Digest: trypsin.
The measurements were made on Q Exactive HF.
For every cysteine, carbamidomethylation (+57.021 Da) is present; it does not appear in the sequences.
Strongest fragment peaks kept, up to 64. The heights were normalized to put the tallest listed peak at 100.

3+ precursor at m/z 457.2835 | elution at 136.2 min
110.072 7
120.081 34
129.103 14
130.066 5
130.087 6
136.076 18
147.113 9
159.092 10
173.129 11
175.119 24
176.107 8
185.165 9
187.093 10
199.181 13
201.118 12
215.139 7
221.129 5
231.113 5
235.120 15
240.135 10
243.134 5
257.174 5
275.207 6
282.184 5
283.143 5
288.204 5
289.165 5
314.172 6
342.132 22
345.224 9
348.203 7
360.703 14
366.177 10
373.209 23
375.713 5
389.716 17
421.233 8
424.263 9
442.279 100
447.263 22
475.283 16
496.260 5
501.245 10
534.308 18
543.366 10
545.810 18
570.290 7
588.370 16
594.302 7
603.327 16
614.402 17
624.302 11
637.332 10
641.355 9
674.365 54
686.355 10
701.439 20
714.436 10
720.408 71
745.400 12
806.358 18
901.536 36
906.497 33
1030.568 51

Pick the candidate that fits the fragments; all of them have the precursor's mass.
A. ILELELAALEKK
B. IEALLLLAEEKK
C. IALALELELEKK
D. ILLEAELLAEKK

Candidate D, ILLEAELLAEKK. b and y ions matched to peaks: 4 for A, 4 for B, 2 for C and 6 for D.

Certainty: near certain
Peak annotations:
ion	m/z
y(9)	1030.568
y(8)	901.536
y(4)	475.283
y(5)	588.370
y(1)-H2O	129.103
a(2)	199.181
y(1)	147.113
y(2)	275.207
y(1)-NH3	130.087